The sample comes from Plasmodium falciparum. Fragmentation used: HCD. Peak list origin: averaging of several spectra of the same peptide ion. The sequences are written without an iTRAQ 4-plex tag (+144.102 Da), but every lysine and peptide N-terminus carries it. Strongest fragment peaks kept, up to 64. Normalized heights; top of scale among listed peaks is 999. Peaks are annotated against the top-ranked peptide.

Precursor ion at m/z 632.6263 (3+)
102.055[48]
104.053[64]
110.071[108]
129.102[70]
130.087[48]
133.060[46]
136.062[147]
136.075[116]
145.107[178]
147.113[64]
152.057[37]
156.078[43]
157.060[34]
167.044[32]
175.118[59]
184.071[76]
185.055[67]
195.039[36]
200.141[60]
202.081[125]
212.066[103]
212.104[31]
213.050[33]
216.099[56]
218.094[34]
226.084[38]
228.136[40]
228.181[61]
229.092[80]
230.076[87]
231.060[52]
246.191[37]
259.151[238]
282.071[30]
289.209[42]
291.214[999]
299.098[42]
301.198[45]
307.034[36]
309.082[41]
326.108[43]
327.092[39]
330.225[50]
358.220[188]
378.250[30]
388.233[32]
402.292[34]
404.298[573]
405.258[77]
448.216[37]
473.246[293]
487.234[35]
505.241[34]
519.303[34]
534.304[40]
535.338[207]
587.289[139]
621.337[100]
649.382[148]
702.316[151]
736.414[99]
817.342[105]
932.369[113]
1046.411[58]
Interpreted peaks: y1 +K = 291.21; y2 +L = 404.30; y3 +M = 535.34; y4 +N = 649.38; y5 +S = 736.41; b1 +N = 259.15; b2 +V = 358.22; b3 +D = 473.25; b4 +N = 587.29; b5 +D = 702.32; b6 +D = 817.34; b7 +D = 932.37; b8 +N = 1046.41; a2 = 330.23; int NS-H2O = 184.07; int NS = 202.08; int NN = 229.09; int DN = 230.08; int DD = 231.06; M immonium = 104.05; tag ion = 145.11
First choice: NVDNDDDNNSNMLK
Match probability: 99%
Chemical formula: C69[13C]6H122N22[15N]2O31S
Explained intensity: 64%
Bond coverage: 13 of 13